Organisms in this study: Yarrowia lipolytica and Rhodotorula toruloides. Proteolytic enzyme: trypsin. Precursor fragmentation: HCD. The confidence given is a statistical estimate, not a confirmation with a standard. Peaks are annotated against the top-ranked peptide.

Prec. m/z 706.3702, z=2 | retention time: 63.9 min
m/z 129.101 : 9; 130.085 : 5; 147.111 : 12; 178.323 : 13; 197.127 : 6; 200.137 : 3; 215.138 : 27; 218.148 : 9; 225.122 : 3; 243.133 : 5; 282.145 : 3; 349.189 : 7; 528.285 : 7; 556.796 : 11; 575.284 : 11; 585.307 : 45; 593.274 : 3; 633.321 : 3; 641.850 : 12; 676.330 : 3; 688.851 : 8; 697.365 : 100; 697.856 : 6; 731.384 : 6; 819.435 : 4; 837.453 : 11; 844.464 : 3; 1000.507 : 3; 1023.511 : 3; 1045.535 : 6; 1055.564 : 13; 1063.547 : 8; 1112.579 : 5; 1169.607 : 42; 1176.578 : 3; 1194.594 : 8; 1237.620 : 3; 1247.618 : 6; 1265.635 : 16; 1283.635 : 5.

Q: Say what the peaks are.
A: 129.101 -> y1-H2O, 130.085 -> y1-NH3, 147.111 -> y1, 200.137 -> y2-H2O, 215.138 -> a2, 218.148 -> y2, 225.122 -> b2-H2O, 243.133 -> b2, 282.145 -> b3-H2O, 349.189 -> y3, 528.285 -> y9(2+), 556.796 -> y10(2+), 575.284 -> y5, 585.307 -> y11(2+), 633.321 -> b12(2+), 641.850 -> y12(2+), 697.365 -> precursor-H2O(2+), 697.856 -> precursor-NH3(2+), 731.384 -> y6, 819.435 -> b8-H2O, 837.453 -> b8, 844.464 -> y7, 1045.535 -> b10-H2O, 1055.564 -> y9, 1063.547 -> b10, 1112.579 -> y10, 1169.607 -> y11, 1176.578 -> b11-H2O, 1194.594 -> b11, 1247.618 -> b12-H2O, 1265.635 -> b12

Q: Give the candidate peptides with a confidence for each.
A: EIGGPNLRPEMAK
Conf.: confident

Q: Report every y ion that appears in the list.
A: y1, y2, y3, y5, y6, y7, y9, y10, y11 and y12.